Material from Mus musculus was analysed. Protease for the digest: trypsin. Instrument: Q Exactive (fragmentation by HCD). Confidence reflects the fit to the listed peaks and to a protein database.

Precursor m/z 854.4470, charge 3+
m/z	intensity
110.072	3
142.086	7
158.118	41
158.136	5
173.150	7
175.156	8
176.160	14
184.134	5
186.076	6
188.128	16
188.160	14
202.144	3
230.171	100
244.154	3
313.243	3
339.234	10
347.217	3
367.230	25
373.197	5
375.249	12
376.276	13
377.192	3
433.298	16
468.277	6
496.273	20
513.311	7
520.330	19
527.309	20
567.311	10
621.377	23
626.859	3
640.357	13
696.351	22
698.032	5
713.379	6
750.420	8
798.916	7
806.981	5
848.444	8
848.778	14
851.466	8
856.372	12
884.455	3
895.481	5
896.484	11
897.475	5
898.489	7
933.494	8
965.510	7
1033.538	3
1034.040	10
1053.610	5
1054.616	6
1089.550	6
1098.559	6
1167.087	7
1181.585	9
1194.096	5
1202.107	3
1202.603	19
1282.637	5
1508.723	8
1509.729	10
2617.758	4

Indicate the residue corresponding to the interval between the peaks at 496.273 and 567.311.
Between the peaks lies a gap of 71.038, matching alanine (A), for which the residue mass is 71.037.

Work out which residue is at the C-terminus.
It is lysine (K).

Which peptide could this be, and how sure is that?
(tmt)-HEAEK(tmt)PETSENTETSGK(tmt)
Assignment confidence: 99%

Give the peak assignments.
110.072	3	imm(H)
142.086	7	none
158.118	41	none
158.136	5	none
173.150	7	none
175.156	8	none
176.160	14	none
184.134	5	none
186.076	6	none
188.128	16	none
188.160	14	none
202.144	3	none
230.171	100	cleaved tag
244.154	3	none
313.243	3	none
339.234	10	a1
347.217	3	none
367.230	25	b1
373.197	5	none
375.249	12	none
376.276	13	y1
377.192	3	none
433.298	16	y2
468.277	6	a2
496.273	20	b2
513.311	7	none
520.330	19	y3
527.309	20	b5 2+
567.311	10	b3
621.377	23	y4
626.859	3	none
640.357	13	b7 2+
696.351	22	b4
698.032	5	none
713.379	6	none
750.420	8	y5
798.916	7	b10 2+
806.981	5	none
848.444	8	precursor-H2O 3+
848.778	14	precursor-NH3 3+
851.466	8	y6
856.372	12	none
884.455	3	none
895.481	5	none
896.484	11	none
897.475	5	none
898.489	7	none
933.494	8	y13 2+
965.510	7	y7
1033.538	3	y15 2+
1034.040	10	none
1053.610	5	b5
1054.616	6	b5 M+1
1089.550	6	y16-NH3 2+
1098.559	6	none
1167.087	7	none
1181.585	9	y9
1194.096	5	none
1202.107	3	none
1202.603	19	none
1282.637	5	y10
1508.723	8	y12
1509.729	10	y12 M+1
2617.758	4	none

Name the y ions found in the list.
y1, y2, y3, y4, y5, y6, y7, y9, y10, y12, y13 and y15.

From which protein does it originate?
LIM domain and actin-binding protein 1 (Lima1, Q9ERG0), residues 170 to 186.

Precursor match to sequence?
The theoretical value, m/z 854.4481, yields a relative error of -1.3 ppm.

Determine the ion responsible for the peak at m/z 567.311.
m/z 567.311: b3, the first 3 residues (HEA), charge 1+.